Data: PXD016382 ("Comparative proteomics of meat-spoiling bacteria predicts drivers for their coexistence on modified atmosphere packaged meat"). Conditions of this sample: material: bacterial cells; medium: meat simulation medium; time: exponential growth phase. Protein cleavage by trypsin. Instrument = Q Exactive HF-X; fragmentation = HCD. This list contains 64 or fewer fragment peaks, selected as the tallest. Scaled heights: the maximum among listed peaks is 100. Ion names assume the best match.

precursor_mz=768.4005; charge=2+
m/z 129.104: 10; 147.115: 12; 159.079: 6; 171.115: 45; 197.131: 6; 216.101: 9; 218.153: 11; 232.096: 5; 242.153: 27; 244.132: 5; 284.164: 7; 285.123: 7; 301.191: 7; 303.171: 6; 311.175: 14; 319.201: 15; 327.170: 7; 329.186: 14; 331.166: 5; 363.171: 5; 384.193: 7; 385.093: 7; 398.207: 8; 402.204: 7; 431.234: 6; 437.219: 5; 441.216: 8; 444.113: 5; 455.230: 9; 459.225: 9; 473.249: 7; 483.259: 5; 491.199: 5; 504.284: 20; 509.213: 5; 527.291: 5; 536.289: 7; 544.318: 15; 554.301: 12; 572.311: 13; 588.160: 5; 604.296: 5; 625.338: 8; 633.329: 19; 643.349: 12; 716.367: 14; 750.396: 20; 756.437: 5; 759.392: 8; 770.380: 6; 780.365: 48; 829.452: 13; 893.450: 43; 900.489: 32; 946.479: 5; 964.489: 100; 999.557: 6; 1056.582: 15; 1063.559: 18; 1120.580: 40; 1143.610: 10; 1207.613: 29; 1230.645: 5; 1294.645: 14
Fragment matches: y1 +K = 147.115 | y2 +A = 218.153 | y3 +T = 319.201 | y5 +GQ = 504.284 | y6 +E = 633.329 | y7 +M(+15.99) = 780.365 | y8 +I = 893.450 | y9 +A = 964.489 | y10 +V = 1063.559 | y11 +G = 1120.580 | y12 +S = 1207.613 | y13 +S = 1294.645 | b2 +LG = 171.115 | b3 +A = 242.153 | b4 +S = 329.186 | b7 +SGV = 572.311 | b8 +A = 643.349 | b9 +I = 756.437 | y1-H2O = 129.104 | y3-H2O = 301.191 | y7-CH4SO = 716.367 | y8-CH4SO = 829.452 | y9-CH4SO = 900.489 | y9-H2O = 946.479 | y10-CH4SO = 999.557 | y11-CH4SO = 1056.582 | y12-CH4SO = 1143.610 | y13-CH4SO = 1230.645 | b4-H2O = 311.175 | b5-H2O = 398.207 | b6-H2O = 455.230 | b7-H2O = 554.301 | b8-H2O = 625.338 | a7 = 544.318 | precursor-H2O^2 = 759.392 | internal AS = 159.079 | internal GAS = 216.101 | internal SSG = 232.096 | internal SGV = 244.132 | internal SSGV = 331.166 | internal VAIM(+15.99) = 431.234
Ranked matches:
1. LGASSGVAIM(+15.99)EGQTAK (99%)
PTMs: oxidation on M10; Elemental formula: C63H110N18O24S; Calculated mass: 1534.7661 Da; Explained intensity: 82%; Bond coverage: 13 of 15; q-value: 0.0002; Protein: Deoxyribose-phosphate aldolase (deoC, A0AAW9JNJ1); Protein positions: 205-220; Protein's organism: Carnobacterium maltaromaticum